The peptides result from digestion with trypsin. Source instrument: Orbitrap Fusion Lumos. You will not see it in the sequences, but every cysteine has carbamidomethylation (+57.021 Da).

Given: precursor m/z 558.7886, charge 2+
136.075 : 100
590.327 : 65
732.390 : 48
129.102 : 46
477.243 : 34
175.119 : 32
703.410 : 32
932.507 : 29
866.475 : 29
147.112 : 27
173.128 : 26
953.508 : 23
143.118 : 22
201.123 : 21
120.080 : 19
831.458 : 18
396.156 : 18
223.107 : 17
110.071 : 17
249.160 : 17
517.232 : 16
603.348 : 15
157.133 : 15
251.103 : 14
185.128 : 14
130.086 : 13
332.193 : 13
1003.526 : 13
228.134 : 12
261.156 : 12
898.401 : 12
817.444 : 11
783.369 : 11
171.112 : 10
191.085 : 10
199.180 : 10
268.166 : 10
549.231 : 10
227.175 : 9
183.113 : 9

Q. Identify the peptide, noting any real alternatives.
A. YSYIISSQR (very strong)

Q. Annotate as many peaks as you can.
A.
136.075 → Y immonium
173.128 → IS-CO internal
175.119 → y1
183.113 → IS-H2O internal
199.180 → II-CO internal
201.123 → IS internal
223.107 → a2
227.175 → II internal
251.103 → b2
396.156 → b3-H2O
477.243 → y4
590.327 → y5
703.410 → y6
866.475 → y7
953.508 → y8

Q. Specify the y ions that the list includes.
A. y1, y4, y5, y6, y7 and y8.

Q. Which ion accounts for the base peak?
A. That peak, m/z 136.075, is Y immonium: the immonium ion of tyrosine.